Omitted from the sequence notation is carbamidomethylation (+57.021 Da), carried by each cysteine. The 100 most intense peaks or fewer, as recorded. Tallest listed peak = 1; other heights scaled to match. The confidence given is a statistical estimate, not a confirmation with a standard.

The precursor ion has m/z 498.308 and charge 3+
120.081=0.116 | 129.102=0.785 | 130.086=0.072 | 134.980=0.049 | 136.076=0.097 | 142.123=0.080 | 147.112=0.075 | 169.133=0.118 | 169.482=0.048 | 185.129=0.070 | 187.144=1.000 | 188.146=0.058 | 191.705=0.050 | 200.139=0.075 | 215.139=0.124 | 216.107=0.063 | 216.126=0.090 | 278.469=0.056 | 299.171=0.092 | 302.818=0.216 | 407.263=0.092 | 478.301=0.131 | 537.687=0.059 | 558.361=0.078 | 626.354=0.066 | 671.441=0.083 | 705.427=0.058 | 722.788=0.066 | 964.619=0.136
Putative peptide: TIDAKPPVLALNIK
Estimated probability: 90%
Other possibilities: -
Modified residues: none; Formula: C69H121N17O19; Calculated mass: 1491.9025 Da; Cleavages seen: 6 of 13; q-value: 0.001
Peak annotations:
y1 147.112
y5 558.361
y6 671.441
y9 964.619
b2 215.139
b6 626.354
y1-H2O 129.102
y1-NH3 130.086
a2 187.144
internal LA 185.129
internal AK 200.139
internal ALN 299.171
internal PPVL 407.263
internal PPVLA 478.301
a2 isotope 188.146

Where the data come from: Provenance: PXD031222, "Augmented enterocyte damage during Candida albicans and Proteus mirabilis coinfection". The study's record names Candida albicans and Proteus mirabilis HI4320. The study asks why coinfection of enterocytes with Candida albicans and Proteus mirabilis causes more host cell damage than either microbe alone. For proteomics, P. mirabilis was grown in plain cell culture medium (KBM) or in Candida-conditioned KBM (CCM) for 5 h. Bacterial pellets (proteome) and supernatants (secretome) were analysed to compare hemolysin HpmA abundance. Protease for the digest: trypsin. Instrument | Q Exactive HF.